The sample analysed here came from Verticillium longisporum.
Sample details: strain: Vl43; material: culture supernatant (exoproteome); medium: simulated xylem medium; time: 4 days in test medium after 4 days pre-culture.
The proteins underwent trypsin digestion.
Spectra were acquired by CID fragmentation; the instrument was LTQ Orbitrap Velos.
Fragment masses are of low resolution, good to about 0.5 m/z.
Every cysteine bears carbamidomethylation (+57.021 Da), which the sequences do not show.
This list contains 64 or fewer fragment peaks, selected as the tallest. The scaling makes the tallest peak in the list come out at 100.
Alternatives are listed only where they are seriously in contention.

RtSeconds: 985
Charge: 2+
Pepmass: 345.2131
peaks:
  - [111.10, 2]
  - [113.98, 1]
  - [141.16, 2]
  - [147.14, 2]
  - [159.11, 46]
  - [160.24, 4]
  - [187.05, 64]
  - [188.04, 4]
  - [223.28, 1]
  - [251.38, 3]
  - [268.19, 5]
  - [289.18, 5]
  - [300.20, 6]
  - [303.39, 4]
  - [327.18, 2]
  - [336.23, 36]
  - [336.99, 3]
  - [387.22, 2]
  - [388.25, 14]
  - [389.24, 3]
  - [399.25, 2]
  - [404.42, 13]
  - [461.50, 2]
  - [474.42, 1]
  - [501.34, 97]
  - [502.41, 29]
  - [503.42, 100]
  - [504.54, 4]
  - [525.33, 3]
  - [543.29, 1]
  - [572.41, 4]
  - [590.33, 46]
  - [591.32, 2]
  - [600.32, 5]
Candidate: VSVTGVK
Match probability: 99%
Formula: C30H56N8O10; Intensity explained: 63%; Cleavages seen: 5 of 6; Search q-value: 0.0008; Precursor neutral mass: 688.412 Da; Stretches of unproven order: G5-V6
Ion assignments: y(1) = 147.14, a(2) = 159.11, b(2) = 187.05, b(3)-H2O = 268.19, y(3) = 303.39, parent-H2O²⁺ = 336.23, y(4) = 404.42, y(5) = 503.42, y(5) iso1 = 504.54, b(6)-H2O = 525.33, y(6)-H2O = 572.41, y(6) = 590.33, y(6) iso1 = 591.32